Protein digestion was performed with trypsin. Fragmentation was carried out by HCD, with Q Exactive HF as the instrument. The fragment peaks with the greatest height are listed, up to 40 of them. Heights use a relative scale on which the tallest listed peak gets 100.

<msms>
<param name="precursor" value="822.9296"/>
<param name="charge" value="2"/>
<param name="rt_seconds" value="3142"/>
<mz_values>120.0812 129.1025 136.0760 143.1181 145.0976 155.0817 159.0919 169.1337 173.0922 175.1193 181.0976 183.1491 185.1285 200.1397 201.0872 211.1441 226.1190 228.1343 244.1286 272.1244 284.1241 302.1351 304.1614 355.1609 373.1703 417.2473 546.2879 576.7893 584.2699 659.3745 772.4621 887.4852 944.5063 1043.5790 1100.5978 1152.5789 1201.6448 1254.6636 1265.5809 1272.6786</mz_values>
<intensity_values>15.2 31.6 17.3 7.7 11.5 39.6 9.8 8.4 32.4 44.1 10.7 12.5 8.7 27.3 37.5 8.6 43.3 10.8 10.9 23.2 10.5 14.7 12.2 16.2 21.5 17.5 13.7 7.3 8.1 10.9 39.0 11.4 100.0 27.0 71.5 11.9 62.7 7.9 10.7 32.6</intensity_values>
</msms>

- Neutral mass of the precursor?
  Neutral mass = 2 × (m/z − 1.00728) = 1643.845 Da.

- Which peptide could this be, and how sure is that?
  ATAEATGVGDLLEIER
Estimated confidence: 99%
Other possibilities: none

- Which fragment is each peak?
  a2	145.10
b2-H2O	155.08
b2	173.09
y1	175.12
int(AE)	201.09
b3-H2O	226.12
b3	244.13
int(AEA)	272.12
int(TAE-H2O)	284.12
int(TAE)	302.14
y2	304.16
b4-H2O	355.16
b4	373.17
y3	417.25
y4	546.29
b7-H2O	584.27
y5	659.37
y6	772.46
y7	887.49
y8	944.51
y9	1043.58
y10	1100.60
y11	1201.64
y12-H2O	1254.66
y12	1272.68

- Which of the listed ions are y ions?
  y1, y2, y3, y4, y5, y6, y7, y8, y9, y10, y11 and y12.

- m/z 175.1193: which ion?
  m/z: 175.1193 | Ion: y1 | Description: the last residue (R), charge 1+

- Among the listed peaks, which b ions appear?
  b2, b3 and b4.